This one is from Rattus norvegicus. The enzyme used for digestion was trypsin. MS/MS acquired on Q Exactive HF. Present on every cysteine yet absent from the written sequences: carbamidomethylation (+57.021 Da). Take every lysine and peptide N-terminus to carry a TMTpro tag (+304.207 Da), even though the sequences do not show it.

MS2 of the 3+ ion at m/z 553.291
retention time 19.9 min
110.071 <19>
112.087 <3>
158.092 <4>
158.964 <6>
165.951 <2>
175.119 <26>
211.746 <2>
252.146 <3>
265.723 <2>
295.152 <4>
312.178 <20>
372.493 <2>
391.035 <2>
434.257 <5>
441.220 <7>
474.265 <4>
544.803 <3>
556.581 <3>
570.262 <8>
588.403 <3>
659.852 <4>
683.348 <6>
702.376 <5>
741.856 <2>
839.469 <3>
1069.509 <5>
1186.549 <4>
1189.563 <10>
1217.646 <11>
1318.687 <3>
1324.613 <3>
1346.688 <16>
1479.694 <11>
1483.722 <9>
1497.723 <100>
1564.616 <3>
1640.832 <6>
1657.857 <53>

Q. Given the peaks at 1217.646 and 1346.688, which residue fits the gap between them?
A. With a residue mass of 129.043, glutamate (E) matches the gap of 129.042.

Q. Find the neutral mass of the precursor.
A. The value is 1656.851 Da, the product of (m/z − 1.00728) and 3.

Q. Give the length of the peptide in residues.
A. Residue count: 10.

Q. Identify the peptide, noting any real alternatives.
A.
- EREQQIEEHR (very high, 99%)

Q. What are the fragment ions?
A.
mz,ion
1657.857,precursor
175.119,y1
312.178,y2
110.071,imm. H
1346.688,b8
1217.646,b7
570.262,y4
441.220,y3
683.348,y5
702.376,b3-17
434.257,b1
158.092,y1-17
295.152,y2-17
112.087,imm. R-17
1318.687,a8
544.803,b6^2+

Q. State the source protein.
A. Drebrin (Dbn1, Q07266), residues 227 to 236.